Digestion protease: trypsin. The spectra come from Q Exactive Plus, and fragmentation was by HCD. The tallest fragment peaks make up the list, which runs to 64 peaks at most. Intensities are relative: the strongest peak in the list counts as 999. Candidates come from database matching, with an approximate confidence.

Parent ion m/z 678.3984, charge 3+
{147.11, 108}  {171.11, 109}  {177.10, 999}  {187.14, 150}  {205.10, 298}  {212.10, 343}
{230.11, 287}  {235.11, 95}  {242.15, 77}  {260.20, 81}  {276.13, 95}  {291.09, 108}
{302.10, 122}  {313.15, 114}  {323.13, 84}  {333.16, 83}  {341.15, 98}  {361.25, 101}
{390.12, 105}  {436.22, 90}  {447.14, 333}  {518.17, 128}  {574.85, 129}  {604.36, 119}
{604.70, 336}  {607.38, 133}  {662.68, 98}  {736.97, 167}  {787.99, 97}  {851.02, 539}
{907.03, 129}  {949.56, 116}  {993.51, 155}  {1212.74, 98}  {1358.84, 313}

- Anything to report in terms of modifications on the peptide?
  No, nothing to report.

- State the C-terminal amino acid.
  K, lysine.

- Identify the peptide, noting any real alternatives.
  GFQGATLPLAKDKVFVTLK, 99%

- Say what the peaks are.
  {"147.11": "y1", "177.10": "a2", "205.10": "b2", "212.10": "internal GAT-18", "230.11": "internal GAT", "260.20": "y2", "276.13": "internal FQ", "333.16": "b3", "361.25": "y3", "574.85": "y10^2", "607.38": "y5", "851.02": "y16^2", "949.56": "y8", "1358.84": "y12"}

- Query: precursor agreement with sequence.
  The calculated m/z comes out at 678.3980, for an error of +0.6 ppm.

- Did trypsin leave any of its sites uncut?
  2, C-terminal to K11 and K13.

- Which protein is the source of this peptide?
  beta-glucosidase (CCNA_03149, A0A0H3CBJ4), residues 245 to 263.